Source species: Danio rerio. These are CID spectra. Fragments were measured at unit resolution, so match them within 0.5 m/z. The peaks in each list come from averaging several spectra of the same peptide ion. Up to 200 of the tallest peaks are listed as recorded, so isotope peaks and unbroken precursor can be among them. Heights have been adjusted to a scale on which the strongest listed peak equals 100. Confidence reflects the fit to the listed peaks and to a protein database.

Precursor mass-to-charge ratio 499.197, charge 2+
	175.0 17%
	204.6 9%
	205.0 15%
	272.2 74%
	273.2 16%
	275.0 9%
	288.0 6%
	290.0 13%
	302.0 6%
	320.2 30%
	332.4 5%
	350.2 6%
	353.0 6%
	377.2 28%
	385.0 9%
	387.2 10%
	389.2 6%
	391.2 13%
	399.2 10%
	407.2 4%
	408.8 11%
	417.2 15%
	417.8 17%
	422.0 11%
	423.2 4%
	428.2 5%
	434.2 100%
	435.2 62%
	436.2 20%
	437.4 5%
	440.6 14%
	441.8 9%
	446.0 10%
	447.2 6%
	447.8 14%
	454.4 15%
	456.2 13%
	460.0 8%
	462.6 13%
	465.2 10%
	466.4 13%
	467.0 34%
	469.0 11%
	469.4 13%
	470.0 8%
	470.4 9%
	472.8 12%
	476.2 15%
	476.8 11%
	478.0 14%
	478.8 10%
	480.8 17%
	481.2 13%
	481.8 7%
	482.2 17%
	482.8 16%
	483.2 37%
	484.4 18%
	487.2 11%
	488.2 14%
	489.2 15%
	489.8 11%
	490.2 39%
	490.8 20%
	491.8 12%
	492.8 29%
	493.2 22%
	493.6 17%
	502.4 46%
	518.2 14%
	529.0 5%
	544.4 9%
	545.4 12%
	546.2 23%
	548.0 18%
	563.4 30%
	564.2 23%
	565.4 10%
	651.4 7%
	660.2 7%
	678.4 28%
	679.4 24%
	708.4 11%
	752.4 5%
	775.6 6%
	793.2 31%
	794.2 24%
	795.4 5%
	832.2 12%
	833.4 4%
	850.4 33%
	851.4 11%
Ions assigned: 272.2 = y2-H2O | 302.0 = b3-H2O | 320.2 = b3 | 377.2 = y3 | 407.2 = a4 | 417.2 = b4-H2O or y4-NH3 | 434.2 = y4 | 490.2 = parent-H2O 2+ | 546.2 = b5-H2O or y5-NH3 | 563.4 = y5 | 660.2 = y6-H2O | 678.4 = y6 | 793.2 = y7 | 850.4 = y8 | 851.4 = y8 M+1
Call: FGDDEGSDR, very strong
Chemical formula: C39H56N12O19 | Monoisotopic mass: 996.3785 Da | Share of listed intensity explained: 30% | Order taken from the database: S7-R9